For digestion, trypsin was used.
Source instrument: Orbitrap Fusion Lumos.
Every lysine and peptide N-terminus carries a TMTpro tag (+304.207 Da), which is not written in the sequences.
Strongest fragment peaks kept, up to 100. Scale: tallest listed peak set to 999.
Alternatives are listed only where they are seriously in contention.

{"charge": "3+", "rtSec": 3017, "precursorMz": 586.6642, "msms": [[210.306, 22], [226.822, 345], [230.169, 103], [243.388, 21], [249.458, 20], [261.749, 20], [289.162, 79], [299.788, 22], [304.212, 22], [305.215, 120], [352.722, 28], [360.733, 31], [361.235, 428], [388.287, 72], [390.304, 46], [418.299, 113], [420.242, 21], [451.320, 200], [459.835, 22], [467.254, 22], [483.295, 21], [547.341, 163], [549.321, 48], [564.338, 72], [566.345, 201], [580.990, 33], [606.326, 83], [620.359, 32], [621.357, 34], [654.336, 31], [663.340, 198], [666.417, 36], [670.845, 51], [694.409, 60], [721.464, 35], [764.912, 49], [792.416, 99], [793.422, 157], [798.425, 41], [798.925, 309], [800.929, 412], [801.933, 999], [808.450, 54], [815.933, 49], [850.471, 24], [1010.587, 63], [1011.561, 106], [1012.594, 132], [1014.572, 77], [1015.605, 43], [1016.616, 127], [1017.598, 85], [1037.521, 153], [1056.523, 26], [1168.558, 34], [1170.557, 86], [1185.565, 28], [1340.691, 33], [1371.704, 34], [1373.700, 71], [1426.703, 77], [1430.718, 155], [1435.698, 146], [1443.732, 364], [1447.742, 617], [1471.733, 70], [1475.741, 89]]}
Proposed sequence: LEFNNDNRK (prob. 99%)
Modifications: only the fixed ones
Elemental formula: C64[13C]14H126N18[15N]4O23
Monoisotopic mass: 1756.9717 Da
Mass error: -0.5 ppm
Share of listed intensity explained: 22%
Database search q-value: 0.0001
Order not shown by the fragments: N5-D6
Fragment annotation: 361.235 [y3²⁺] | 451.320 [y1] | 547.341 [b2] | 1037.521 [b6] | 305.215 [tag ion] | 418.299 [b1] | 606.326 [y7²⁺] | 694.409 [b3] | 808.450 [b4] | 670.845 [y8²⁺] | 390.304 [a1] | 666.417 [a3] | 721.464 [y3] | 1340.691 [y8] | 580.990 [precursor-NH3³⁺] | 654.336 [b8²⁺] | 352.722 [y3-NH3²⁺] | 467.254 [y5-NH3²⁺] | 304.212 [y2²⁺]